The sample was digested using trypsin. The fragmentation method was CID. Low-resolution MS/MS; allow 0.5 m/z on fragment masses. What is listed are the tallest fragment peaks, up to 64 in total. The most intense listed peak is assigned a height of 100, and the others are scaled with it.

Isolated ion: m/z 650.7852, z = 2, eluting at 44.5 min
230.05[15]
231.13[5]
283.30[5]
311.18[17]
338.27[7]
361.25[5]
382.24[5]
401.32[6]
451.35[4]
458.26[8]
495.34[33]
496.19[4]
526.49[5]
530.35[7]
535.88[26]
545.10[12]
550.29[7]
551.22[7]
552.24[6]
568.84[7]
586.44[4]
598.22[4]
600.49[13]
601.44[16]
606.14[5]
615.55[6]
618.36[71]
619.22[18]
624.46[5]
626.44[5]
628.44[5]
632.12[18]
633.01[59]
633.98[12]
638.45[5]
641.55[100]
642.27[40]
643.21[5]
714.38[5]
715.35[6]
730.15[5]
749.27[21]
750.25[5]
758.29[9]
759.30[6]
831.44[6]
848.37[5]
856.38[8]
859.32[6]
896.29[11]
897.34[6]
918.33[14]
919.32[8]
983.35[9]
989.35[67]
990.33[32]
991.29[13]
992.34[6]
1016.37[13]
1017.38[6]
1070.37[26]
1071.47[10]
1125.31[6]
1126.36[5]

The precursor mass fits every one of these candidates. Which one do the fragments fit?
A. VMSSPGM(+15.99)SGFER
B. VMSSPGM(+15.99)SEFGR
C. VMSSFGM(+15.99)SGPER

Option C.

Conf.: 0.99
Annotation: 458.26 (y4), 545.10 (y5), 749.27 (y7), 896.29 (y8), 983.35 (y9), 1070.37 (y10), 535.88 (y10^2), 601.44 (y11^2), 1126.36 (b11), 641.55 (prec-H2O^2), 750.25 (y7 isotope), 897.34 (y8 isotope), 1071.47 (y10 isotope)